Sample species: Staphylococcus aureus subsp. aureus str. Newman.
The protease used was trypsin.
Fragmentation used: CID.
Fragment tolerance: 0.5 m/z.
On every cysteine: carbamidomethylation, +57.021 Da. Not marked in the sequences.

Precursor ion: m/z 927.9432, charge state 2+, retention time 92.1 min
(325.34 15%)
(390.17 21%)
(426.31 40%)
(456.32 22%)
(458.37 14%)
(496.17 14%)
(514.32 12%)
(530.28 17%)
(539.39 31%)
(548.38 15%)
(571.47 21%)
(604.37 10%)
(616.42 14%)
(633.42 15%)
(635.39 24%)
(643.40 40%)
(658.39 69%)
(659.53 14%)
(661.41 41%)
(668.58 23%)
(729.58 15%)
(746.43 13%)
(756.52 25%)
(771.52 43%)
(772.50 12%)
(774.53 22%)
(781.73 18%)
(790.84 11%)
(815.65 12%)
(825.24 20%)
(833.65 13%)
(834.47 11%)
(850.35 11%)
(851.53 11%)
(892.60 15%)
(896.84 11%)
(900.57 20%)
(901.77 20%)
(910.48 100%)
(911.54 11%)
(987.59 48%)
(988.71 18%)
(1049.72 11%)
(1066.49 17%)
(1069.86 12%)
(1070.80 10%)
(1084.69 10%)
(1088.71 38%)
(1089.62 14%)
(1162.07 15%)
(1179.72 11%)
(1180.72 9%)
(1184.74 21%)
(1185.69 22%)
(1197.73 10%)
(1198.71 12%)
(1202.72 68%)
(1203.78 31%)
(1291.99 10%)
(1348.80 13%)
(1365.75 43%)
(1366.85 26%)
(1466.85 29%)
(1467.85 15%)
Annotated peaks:
- 456.32: y4
- 571.47: y5
- 635.39: b6-18
- 658.39: y6
- 659.53: y6 M+1
- 771.52: y7
- 772.50: y7 M+1
- 900.57: y8
- 987.59: y9
- 988.71: y9 M+1
- 1066.49: b10-18
- 1084.69: b10
- 1088.71: y10
- 1089.62: y10 M+1
- 1179.72: b11-18
- 1180.72: b11-18 M+1
- 1185.69: y11-17
- 1197.73: b11
- 1202.72: y11
- 1203.78: y11 M+1
- 1365.75: y12
- 1366.85: y12 M+1
- 1466.85: y13
- 1467.85: y13 M+1
Assignment: GMSLTYNTSELSDTGLR[Label:13C(6)15N(4)] (0.99)
Mods: a heavy SILAC label on R17 | Chemical formula: C70[13C]6H125N17[15N]4O30S | Calculated monoisotopic mass: 1853.8705 Da | Mass error: +0.7 ppm | Intensity explained: 45% | Order not fixed by the main ion series: G1-L4, T14-R17